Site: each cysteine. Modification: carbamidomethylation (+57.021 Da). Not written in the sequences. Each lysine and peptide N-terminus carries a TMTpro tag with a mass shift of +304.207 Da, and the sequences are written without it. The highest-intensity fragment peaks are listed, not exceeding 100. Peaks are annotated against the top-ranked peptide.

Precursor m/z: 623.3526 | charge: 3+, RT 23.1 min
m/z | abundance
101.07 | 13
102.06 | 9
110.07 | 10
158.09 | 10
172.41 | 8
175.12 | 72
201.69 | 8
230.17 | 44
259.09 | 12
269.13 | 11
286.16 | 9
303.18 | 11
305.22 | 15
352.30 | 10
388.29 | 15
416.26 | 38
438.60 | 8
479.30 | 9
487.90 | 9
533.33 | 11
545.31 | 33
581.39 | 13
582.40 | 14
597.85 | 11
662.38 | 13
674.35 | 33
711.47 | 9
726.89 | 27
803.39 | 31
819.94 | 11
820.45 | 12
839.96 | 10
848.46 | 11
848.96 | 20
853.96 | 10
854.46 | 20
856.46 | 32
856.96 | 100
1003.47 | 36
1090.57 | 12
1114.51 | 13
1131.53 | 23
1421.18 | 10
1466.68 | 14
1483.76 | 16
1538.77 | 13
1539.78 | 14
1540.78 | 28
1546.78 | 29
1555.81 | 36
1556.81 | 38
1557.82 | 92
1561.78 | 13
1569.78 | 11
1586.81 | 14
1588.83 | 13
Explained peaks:
- y1 +R, 175.12
- y2 +Q, 303.18
- y3 +L, 416.26
- y4 +E, 545.31
- y5 +E, 674.35
- y6 +E, 803.39
- y8 +AE, 1003.47
- y9 +Q, 1131.53
- b4 2+, 533.33
- b5 2+ +E, 597.85
- b6 2+ +E, 662.38
- b7 2+ +E, 726.89
- y1-NH3, 158.09
- y2-NH3, 286.16
- y9-NH3, 1114.51
- immonium Q, 101.07
- immonium E, 102.06
- whole tag, 305.22
Suggested sequence: KQAEEEELQR - 99%
Modified residues: only the fixed ones
Elemental formula: C67[13C]14H136N18[15N]4O27
Mass error: +3.4 ppm
Bonds covered: 8 of 9
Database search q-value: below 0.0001
Organism: Mus musculus
Order not fixed by the main ion series: A3-E4

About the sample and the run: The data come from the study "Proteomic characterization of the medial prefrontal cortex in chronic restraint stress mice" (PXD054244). Sample origin: Mus musculus. The sample: material: medial prefrontal cortex. The digestion used trypsin. The peptides were measured on Orbitrap Fusion Lumos.